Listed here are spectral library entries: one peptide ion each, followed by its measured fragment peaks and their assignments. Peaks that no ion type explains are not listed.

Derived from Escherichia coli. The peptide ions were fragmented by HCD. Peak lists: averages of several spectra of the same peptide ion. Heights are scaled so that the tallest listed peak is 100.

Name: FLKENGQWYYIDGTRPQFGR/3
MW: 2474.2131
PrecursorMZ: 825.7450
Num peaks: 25
175.120 27 y1
226.120 9 internal-PQ
233.167 49 a2
242.188 18 internal-LK
261.161 12 b2
459.752 83 y8++
518.301 22 b4
604.323 15 y5
655.338 15 y11++
736.872 19 y12++
739.033 86 y18+++
776.727 13 y19+++
777.063 21 y19+++ isotope
817.425 12 b7
819.742 13 p-H2O+++
820.076 34 p-NH3+++
829.912 33 y13++
893.941 12 y14++
918.495 33 y8
922.453 45 y15++
970.964 10 y16-NH3++
979.477 78 y16++
1016.498 10 y9-NH3
1043.997 100 y17++
1099.540 19 y18-NH3++
Assignment confidence: near certain

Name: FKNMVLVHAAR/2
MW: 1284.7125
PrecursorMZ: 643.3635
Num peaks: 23
110.072 22 H immonium
120.082 21 F immonium
175.120 18 y1
246.092 9 internal-NM
246.158 5 y2
259.146 6 b2-NH3
276.173 34 b2
317.196 9 y3
345.162 11 internal-NMV
373.190 5 b3-NH3
390.216 19 b3
454.255 27 y4
505.785 7 y9++
553.326 26 y5
569.833 17 y10++
592.336 10 a5
620.326 6 b5
634.853 11 p-NH3++
666.410 63 y6
765.482 44 y7
896.520 39 y8
993.537 7 y9-NH3
1010.563 100 y9
Assignment confidence: near certain

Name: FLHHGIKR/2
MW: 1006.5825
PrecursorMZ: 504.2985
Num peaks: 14
84.081 44 K-NH3 immonium
86.097 20 L/I immonium
110.072 100 H immonium
120.081 31 F immonium
175.119 82 y1
233.165 27 a2
305.692 14 y5++
374.221 51 y6++
380.206 20 b3-H2O
398.220 35 b3
430.764 13 y7++
473.319 53 y4
610.377 75 y5
747.443 19 y6
Assignment confidence: near certain

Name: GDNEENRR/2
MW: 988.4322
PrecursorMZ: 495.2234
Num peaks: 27
173.056 5 b2
175.119 15 y1
230.077 2 internal-DN
269.088 2 b3-H2O
287.099 3 b3
287.656 9 y4++
314.193 2 y2-NH3
331.219 1 y2
343.172 1 y5-H2O++
352.178 4 y5++
399.116 1 b4-NH3
400.194 2 y6-H2O++
400.686 13 y6-NH3++
409.199 100 y6++
416.140 2 b4
428.237 9 y3-NH3
445.263 3 y3
458.199 3 y7-NH3++
466.713 2 y7++
486.219 6 p-H2O++
486.711 13 p-NH3++
557.279 13 y4-NH3
574.306 1 y4
686.322 7 y5-NH3
800.365 5 y6-NH3
815.328 5 b7
816.317 1 b7 isotope
Assignment confidence: near certain